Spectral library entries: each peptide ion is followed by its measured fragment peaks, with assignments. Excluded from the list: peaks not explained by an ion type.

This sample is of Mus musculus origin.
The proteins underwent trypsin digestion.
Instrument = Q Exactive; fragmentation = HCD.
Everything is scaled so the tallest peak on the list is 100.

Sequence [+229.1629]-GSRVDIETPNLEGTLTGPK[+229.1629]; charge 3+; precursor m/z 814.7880
230.170/100 <intact tag>
372.713/33 <b5++>
376.275/45 <y1>
473.329/59 <y2>
493.776/14 <b7++>
530.350/38 <y3>
544.301/11 <b8++>
631.397/37 <y4>
649.848/31 <b10++>
744.419/13 <b5>
744.483/9 <y5>
770.911/11 <b12++>
841.441/9 <b14-NH3++>
902.548/10 <y7>
Estimated confidence: 0.90

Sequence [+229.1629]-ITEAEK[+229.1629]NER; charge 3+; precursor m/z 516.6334
102.056/13 <imm(E)>
112.087/9 <imm(R-NH3)>
158.093/9 <y1-NH3>
175.119/63 <y1>
230.170/100 <intact tag>
315.259/19 <a1>
343.254/23 <b1>
388.235/17 <y4++>
444.302/11 <b2>
488.275/24 <y6++>
545.348/5 <a3>
565.846/11 <b6++>
573.345/25 <b3>
603.321/15 <y8++>
622.866/11 <b7++>
644.382/14 <b4>
773.426/9 <b5>
1205.626/5 <y8>
Estimated confidence: 0.99